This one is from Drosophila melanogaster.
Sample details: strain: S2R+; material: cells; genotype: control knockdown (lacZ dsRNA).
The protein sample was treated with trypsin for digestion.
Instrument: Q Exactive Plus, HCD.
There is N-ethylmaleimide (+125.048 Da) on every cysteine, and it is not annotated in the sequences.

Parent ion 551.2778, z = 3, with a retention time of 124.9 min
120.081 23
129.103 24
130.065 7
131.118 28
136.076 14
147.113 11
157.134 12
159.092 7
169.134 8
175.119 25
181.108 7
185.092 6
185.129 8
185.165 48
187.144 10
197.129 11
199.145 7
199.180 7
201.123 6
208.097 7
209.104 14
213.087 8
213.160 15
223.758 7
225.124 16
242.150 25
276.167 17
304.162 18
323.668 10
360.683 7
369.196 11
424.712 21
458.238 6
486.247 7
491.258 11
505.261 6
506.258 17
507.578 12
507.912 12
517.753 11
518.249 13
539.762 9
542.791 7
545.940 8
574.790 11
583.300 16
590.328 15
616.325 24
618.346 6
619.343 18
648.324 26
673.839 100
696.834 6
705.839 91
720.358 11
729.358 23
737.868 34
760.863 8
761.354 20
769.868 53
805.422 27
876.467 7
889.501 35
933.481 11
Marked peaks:
- 673.839: y11-CH4SO^2
- 705.839: y11^2
- 769.868: y12^2
- 737.868: y12-CH4SO^2
- 648.324: y10^2
- 242.150: b2
- 175.119: y1
- 616.325: y10-CH4SO^2
- 120.081: imm F
- 761.354: y12-NH3^2
- 304.162: y2
- 225.124: b2-NH3
- 518.249: y8^2
- 574.790: y9^2
- 323.668: y5^2
- 760.863: y12-H2O^2
- 542.791: y9-CH4SO^2
- 486.247: y8-CH4SO^2
- 696.834: y11-H2O^2
Putative IDs:
  IQDFLM[Oxidation]LEGREER - high
Calculated mass: 1650.8036 Da | Precursor neutral mass: 1650.812 Da | Order taken from the database: M6-E8, G9-E11
Further peaks fit a co-eluting peptide: HANLFHQWLTETR, charge 3, m/z 551.61; its peaks: b2 209.104, y2 276.167, y4 506.258, b5 583.300, y5 619.343, b6 720.358, y6 805.422, y7 933.481